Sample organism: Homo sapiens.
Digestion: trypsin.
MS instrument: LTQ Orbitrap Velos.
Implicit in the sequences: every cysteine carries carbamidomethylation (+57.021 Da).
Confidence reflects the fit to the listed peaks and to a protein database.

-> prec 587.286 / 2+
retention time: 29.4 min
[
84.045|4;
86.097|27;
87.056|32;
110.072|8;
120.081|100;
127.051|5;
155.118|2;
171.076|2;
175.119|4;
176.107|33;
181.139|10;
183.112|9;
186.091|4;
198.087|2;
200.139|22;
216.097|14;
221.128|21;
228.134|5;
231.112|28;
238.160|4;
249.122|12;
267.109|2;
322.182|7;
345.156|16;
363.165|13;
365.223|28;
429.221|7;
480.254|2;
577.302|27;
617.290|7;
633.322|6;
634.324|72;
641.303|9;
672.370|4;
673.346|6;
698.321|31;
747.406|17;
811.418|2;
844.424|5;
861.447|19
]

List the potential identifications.
FTNIGPDTM[+15.9949]R[+6.0201] (98%)

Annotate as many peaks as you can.
imm. L/I 86.097, imm. N 87.056, imm. F 120.081, y1 181.139, internal TN-H2O 198.087, internal NI-CO 200.139, internal TN 216.097, a2 221.128, internal NI 228.134, b2-H2O 231.112, b2 249.122, b3-H2O 345.156, b3 363.165, y3-CH4SO 365.223, y3 429.221, y5-CH4SO 577.302, y6-CH4SO 634.324, y5 641.303, y6 698.321, y7-CH4SO 747.406, y8-CH4SO 861.447